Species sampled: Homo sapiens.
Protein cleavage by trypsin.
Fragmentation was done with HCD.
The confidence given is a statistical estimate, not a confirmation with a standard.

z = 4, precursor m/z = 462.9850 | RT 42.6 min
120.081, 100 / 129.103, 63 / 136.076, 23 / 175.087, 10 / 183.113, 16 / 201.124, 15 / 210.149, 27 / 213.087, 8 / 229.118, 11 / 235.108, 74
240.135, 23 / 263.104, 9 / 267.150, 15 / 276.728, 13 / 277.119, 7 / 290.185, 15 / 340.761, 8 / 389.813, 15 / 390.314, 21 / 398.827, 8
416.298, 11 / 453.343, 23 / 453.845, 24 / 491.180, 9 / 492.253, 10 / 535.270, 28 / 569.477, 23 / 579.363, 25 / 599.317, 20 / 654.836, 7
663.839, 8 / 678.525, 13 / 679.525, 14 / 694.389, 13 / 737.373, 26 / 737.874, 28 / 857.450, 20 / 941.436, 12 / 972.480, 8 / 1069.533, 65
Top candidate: LDFFEKPDYDYLRK, probability 0.99
PTMs: none | Formula: C88H125N19O25 | Intensity explained: 68% | Precursor neutral mass: 1847.911 Da | Order not shown by the fragments: L1-D2, L12-K14
Matched peaks: 120.081 imm F; 235.108 int DF-CO; 1069.533 y8; 129.103 y1-H2O; 737.874 y11²⁺ 13C; 535.270 y8²⁺; 737.373 y11²⁺; 579.363 y4; 136.076 imm Y; 599.317 y9²⁺; 857.450 y6; 201.124 a2; 290.185 y4²⁺; 694.389 y5; 229.118 b2; 416.298 y3; 263.104 int DF; 491.180 int PDYD; 972.480 y7; 663.839 y10²⁺; 213.087 int PD; 654.836 y10-H2O²⁺; 277.119 int FE